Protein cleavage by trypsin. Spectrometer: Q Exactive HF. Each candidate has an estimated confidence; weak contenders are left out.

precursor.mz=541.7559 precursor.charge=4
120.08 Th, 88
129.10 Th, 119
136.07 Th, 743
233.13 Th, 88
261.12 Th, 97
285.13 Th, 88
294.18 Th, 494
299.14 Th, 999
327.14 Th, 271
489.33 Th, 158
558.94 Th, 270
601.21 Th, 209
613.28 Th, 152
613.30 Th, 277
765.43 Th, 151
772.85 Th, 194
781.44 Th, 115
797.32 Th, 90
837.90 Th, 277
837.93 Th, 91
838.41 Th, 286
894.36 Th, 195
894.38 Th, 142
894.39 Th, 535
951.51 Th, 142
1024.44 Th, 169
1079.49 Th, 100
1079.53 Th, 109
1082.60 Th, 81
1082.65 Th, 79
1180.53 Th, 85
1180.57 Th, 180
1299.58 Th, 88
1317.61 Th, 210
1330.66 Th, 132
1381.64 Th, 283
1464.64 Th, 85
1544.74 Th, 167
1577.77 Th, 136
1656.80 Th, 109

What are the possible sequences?
YYYPLFHTGKPGSDEDFK, probability 0.99

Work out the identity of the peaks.
120.08 F immonium, 129.10 y(1)-H2O, 136.07 Y immonium, 233.13 int YP-CO, 261.12 int YP, 294.18 y(2), 299.14 a(2), 327.14 b(2), 558.94 y(15) 3+, 601.21 int PGSDED, 613.30 y(16) 3+, 797.32 y(7), 837.90 y(15) 2+, 894.38 y(8), 1079.49 y(10), 1180.53 y(11), 1299.58 y(12)-H2O, 1317.61 y(12), 1577.77 y(14), 1656.80 y(15)-H2O

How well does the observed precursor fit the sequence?
Calculation gives m/z 541.7560, hence an error of -0.2 ppm.

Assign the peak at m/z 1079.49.
m/z 1079.49, ion y(10), the last 10 residues (GKPGSDEDFK), charge 1+.

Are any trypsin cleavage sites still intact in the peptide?
There are none.

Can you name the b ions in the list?
b2.